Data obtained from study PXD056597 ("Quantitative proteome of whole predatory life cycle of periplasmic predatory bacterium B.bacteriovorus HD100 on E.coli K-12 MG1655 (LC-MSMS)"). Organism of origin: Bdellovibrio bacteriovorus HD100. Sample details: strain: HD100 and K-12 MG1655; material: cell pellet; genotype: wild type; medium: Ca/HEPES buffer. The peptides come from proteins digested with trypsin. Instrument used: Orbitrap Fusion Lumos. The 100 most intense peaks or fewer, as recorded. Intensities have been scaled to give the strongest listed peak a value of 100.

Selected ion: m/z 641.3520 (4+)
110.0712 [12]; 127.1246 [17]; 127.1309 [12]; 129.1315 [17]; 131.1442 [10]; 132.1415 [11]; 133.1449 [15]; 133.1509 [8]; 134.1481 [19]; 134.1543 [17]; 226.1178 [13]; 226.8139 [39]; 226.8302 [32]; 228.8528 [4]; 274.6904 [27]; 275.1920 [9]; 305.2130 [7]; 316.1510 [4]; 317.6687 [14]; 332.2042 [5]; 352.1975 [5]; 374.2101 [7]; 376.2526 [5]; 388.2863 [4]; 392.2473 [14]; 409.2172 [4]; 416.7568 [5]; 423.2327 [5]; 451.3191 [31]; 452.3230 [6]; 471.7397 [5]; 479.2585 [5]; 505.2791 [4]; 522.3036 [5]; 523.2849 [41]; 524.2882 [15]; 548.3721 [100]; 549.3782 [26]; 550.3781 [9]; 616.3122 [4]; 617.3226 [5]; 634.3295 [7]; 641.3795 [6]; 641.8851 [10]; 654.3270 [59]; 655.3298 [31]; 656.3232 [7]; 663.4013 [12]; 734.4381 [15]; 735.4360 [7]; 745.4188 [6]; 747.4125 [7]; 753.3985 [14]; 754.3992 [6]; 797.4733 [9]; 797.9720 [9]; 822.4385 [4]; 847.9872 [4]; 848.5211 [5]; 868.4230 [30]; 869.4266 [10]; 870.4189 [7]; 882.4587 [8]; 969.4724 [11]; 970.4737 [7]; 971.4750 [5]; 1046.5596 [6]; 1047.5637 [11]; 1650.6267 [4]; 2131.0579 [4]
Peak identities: 451.32 -> y1; 548.37 -> y2; 274.69 -> y2²⁺; 663.40 -> y3; 332.20 -> y3²⁺; 734.44 -> y4; 797.47 -> y12²⁺; 847.99 -> y13²⁺; 392.25 -> b1; 523.28 -> b2; 654.33 -> b3; 753.40 -> b4; 868.42 -> b5; 969.47 -> b6; 505.28 -> b2-H2O; 226.12 -> int(PQ); 316.15 -> int(VDT); 352.20 -> int(THL); 409.22 -> int(VATH); 423.23 -> int(ATHL); 634.33 -> int(PQVATH); 110.07 -> immonium H; 305.21 -> cleaved tag; 127.12 -> reporter ion; 127.13 -> reporter ion; 129.13 -> reporter ion; 131.14 -> reporter ion; 132.14 -> reporter ion; 133.14 -> reporter ion; 133.15 -> reporter ion; 134.15 -> reporter ion; 134.15 -> reporter ion; 275.19 -> y2²⁺ isotope; 452.32 -> y1 isotope; 524.29 -> b2 isotope; 549.38 -> y2 isotope; 550.38 -> y2 2nd isotope; 655.33 -> b3 isotope; 735.44 -> y4 isotope; 754.40 -> b4 isotope; 797.97 -> y12²⁺ isotope; 869.43 -> b5 isotope; 970.47 -> b6 isotope; 971.48 -> b6 2nd isotope
Sequence: (+304.21)-SMMVDTPQVATHLLADPK(+304.21)
Confidence: 99%
Monoisotopic mass: 2561.3843 Da
Explained intensity: 76%
Source protein: Capsular polysaccharide synthesis enzyme Cap8M (capM, Q6MMD7)
Residues: 58-75
Taxon: Bdellovibrio bacteriovorus
Measured neutral mass: 2561.379 Da
Residues the ladder does not order: P7-L14